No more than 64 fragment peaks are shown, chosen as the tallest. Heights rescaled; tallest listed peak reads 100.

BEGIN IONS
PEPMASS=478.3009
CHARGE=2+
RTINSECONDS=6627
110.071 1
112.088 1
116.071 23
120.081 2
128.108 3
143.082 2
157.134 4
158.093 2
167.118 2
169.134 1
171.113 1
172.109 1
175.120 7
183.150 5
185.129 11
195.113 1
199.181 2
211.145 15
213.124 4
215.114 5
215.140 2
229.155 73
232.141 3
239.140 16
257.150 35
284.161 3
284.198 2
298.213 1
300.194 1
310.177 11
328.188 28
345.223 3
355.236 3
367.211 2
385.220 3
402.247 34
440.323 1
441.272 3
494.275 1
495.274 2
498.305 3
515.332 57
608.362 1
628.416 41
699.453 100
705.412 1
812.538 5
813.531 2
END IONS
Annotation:
112.088	imm. R-NH3
116.071	a1
157.134	int. LA-CO
158.093	y1-NH3
171.113	int. LG
175.120	y1
185.129	int. LA
215.114	y2-NH3
229.155	a2
232.141	y2
239.140	b2-H2O
257.150	b2
284.198	int. ILG
298.213	int. LAI
300.194	a3
310.177	b3-H2O
328.188	b3
345.223	y3
355.236	int. AILG
385.220	y4-NH3
402.247	y4
441.272	b4
498.305	y5-NH3
515.332	y5
628.416	y6
699.453	y7
812.538	y8
Leading candidate: [Acetyl]-TLAILGLGR, 85%
Mods: acetylation on the N-terminus; Formula: C43H78N12O12; Mass error: +1.1 ppm; Matched intensity: 89%; Bonds covered: 8 of 8; Measured neutral mass: 954.587 Da

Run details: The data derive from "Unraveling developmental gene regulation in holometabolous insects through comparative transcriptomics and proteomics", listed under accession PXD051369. organism=Bombyx mori. Recorded for this sample: material: whole animal; time: pupa, day 3 post-pupation; stage: pupa. Digestion was done with trypsin. The instrument was Orbitrap Exploris 480, and the fragmentation method was HCD.